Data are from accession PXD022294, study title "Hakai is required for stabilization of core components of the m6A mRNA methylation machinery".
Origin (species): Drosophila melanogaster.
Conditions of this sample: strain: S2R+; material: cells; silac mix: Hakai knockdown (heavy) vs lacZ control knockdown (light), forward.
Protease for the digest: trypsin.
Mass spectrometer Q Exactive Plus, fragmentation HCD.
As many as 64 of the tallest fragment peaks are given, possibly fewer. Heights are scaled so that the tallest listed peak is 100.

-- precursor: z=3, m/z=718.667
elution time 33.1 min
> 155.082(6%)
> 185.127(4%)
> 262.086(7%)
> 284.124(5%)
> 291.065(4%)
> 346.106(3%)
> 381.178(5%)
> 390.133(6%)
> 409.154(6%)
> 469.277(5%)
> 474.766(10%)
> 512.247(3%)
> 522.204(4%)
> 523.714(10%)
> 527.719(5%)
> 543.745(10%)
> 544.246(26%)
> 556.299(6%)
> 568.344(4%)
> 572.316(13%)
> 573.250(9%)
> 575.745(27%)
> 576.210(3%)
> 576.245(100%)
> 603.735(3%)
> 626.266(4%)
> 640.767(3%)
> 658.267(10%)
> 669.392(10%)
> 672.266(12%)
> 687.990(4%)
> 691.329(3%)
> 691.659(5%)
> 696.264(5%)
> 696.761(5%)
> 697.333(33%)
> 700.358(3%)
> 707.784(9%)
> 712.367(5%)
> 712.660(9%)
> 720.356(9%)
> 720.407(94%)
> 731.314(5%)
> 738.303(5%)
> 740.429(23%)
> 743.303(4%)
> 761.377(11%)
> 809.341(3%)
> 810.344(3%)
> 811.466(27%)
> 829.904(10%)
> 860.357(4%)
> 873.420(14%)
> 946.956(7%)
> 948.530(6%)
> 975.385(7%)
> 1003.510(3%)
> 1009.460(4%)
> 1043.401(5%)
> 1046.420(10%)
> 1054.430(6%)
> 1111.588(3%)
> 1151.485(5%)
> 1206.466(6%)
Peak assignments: 697.33 prec-CH4SO+++, 811.47 y8, 740.43 y7, 873.42 y16++, 672.27 b11++, 761.38 y14++, 474.77 y9++, 829.90 y15++, 669.39 y6, 707.78 b12++, 712.66 prec-H2O+++, 262.09 b2, 946.96 y17++, 556.30 y10++, 1206.47 b10, 948.53 y9, 409.15 b3, 469.28 y4, 1043.40 b9, 522.20 b9++, 743.30 b13++, 185.13 y1, 626.27 b6-CH4SO, 568.34 y5, 1111.59 y10, 603.74 b10++
Match: M[Oxidation]NFSHGSHEYHAATVANVR[Label:13C(6)15N(4)]
Certainty: 99%
Explained intensity: 36%
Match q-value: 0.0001
Observed mass: 2152.979 Da
Order taken from the database: M1-N2, G6-E9, A16-V18